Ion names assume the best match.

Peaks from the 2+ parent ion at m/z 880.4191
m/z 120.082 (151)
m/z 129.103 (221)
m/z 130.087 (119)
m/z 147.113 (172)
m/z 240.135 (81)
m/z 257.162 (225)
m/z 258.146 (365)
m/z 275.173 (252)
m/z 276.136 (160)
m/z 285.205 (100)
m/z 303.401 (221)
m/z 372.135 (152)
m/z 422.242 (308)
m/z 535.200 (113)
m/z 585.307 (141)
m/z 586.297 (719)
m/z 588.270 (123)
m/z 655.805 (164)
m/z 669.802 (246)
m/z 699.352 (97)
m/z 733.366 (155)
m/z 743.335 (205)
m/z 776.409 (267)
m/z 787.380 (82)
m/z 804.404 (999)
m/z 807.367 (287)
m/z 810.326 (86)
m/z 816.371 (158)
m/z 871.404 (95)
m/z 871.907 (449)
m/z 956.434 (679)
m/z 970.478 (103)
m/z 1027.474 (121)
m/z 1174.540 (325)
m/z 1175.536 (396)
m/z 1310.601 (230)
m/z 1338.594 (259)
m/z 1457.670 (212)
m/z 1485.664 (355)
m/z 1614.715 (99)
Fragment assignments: immonium F (120.082) | y1-H2O (129.103) | y1-NH3 (130.087) | y1 (147.113) | y2-H2O (257.162) | y2-NH3 (258.146) | y2 (275.173) | internal FQ (276.136) | b2 (285.205) | internal PC(cam)N (372.135) | y3 (422.242) | internal PC(cam)NY (535.200) | y4 (585.307) | b5 (586.297) | b10²⁺ (588.270) | b11²⁺ (669.802) | y5 (699.352) | b6 (733.366) | b12²⁺ (743.335) | a7 (776.409) | b7-NH3 (787.380) | b7 (804.404) | b13²⁺ (807.367) | internal PC(cam)NYFQ (810.326) | y13²⁺ (816.371) | precursor-NH3²⁺ (871.907) | y7 (956.434) | y8 (1027.474) | y9 (1174.540) | b10 (1175.536) | a11 (1310.601) | b11 (1338.594) | a12 (1457.670) | b12 (1485.664) | y13-NH3 (1614.715)
Candidate: KRGEDFAPC(cam)NYFQK 0.99
Modifications: carbamidomethylation on C9; Error: +5.0 ppm; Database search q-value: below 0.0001; Residues whose order the peaks leave open: G3-D5, P8-C9

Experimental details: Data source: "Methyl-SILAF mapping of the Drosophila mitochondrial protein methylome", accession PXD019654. The sample was obtained from Drosophila melanogaster. Proteins were cut into peptides with trypsin. Fragmentation was carried out by HCD.